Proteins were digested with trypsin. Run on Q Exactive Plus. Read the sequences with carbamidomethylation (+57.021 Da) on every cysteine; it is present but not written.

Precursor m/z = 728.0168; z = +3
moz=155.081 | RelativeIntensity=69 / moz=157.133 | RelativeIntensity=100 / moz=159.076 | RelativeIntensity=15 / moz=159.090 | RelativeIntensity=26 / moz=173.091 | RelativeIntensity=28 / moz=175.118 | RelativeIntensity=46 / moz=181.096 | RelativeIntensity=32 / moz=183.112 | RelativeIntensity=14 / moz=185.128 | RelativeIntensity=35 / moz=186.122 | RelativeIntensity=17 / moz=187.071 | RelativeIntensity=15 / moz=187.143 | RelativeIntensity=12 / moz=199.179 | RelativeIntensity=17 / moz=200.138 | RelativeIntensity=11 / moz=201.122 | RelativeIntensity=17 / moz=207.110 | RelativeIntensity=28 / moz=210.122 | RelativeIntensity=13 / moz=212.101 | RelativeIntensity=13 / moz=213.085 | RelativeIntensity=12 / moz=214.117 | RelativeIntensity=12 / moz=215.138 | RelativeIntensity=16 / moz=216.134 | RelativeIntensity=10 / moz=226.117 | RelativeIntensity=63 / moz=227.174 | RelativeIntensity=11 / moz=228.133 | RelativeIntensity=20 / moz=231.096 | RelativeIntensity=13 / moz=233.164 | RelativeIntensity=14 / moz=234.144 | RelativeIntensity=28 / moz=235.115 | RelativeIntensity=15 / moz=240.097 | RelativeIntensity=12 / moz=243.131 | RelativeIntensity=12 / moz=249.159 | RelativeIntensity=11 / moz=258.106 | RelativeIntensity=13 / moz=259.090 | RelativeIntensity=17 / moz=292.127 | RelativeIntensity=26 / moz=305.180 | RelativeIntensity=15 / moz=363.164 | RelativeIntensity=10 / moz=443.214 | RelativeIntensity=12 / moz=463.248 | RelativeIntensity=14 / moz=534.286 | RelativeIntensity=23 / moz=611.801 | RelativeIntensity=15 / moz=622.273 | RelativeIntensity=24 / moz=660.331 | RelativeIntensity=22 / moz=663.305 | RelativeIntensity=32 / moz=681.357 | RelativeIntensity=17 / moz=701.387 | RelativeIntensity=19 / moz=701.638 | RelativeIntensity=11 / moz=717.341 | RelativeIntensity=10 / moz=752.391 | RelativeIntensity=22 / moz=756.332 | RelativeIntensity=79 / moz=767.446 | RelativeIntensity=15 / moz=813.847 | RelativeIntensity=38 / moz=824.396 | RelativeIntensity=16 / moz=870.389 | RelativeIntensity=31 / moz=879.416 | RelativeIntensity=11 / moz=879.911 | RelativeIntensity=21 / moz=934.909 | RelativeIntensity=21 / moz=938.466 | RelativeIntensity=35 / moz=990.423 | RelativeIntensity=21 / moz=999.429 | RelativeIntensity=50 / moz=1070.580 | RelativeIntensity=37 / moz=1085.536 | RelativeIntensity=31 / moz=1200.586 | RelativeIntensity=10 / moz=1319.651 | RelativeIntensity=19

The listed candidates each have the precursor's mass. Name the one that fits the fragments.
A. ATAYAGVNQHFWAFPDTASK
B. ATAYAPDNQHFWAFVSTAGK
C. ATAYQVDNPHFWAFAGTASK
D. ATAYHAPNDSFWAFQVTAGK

C.

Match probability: 99%
Interpreted peaks: 234.14 [y2], 305.18 [y3], 463.25 [y5], 534.29 [y6], 681.36 [y7], 752.39 [y8], 938.47 [y9], 1085.54 [y10], 611.80 [y11++], 1319.65 [y12], 660.33 [y12++], 824.40 [y15++], 173.09 [b2], 879.42 [y16-H2O++], 155.08 [b2-H2O], 226.12 [b3-H2O], 216.13 [a3], 363.16 [internal AYQ], 159.09 [imm. W], 879.91 [y16-H2O++ 13C]